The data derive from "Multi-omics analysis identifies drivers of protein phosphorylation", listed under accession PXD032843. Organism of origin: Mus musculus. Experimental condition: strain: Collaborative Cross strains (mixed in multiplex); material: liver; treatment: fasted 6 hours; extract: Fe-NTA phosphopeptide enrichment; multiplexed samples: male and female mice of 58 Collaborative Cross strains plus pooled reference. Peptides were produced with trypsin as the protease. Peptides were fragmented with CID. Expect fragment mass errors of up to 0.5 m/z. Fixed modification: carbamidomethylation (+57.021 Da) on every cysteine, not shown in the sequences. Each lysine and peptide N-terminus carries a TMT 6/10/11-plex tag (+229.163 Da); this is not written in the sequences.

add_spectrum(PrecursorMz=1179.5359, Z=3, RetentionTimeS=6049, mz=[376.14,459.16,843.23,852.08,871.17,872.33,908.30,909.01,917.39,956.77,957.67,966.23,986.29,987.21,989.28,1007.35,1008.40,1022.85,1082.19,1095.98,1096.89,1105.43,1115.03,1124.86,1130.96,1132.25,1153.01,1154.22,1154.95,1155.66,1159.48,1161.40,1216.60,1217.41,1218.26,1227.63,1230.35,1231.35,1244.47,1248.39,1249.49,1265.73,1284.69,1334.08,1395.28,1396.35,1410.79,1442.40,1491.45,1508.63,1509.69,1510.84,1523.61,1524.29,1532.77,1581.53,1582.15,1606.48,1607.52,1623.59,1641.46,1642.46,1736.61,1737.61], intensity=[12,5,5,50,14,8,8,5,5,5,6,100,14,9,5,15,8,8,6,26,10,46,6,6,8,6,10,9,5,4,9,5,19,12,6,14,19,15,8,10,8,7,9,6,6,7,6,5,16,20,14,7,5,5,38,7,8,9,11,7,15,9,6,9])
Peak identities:
* 376.14 = y1
* 459.16 = b3
* 852.08 = b12(2+)
* 871.17 = b7
* 872.33 = b7+i
* 908.30 = b13(2+)
* 956.77 = b14-18(2+)
* 966.23 = b14(2+) or y14-18(2+)
* 986.29 = b8
* 987.21 = b8+i
* 989.28 = y6-18
* 1007.35 = y6
* 1008.40 = y6+i
* 1022.85 = b15(2+)
* 1095.98 = b16(2+)
* 1105.43 = y15-98(2+)
* 1124.86 = b17(2+)
* 1159.48 = b18-98(2+)
* 1216.60 = b19-98(2+)
* 1230.35 = b10
* 1231.35 = b10+i
* 1248.39 = y9-98
* 1249.49 = y9-98+i
* 1284.69 = y18-98(2+)
* 1491.45 = y21(2+)
* 1508.63 = y11-98
* 1509.69 = y11-98+i
* 1523.61 = b23(2+)
* 1606.48 = y11
* 1607.52 = y11+i
* 1623.59 = y12-98
* 1736.61 = y13-98
Leading candidate: GATPAEDDEDKDIDLFGS(+79.97)DEEEEDK (confidence 99%)
PTMs: phosphorylation on S18
Molecular formula: C137[13C]12H230N30[15N]3O63P
Bonds covered: 14 of 24
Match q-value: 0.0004
Source protein: Elongation factor 1-delta (Eef1d, P57776)
Residues: 145-169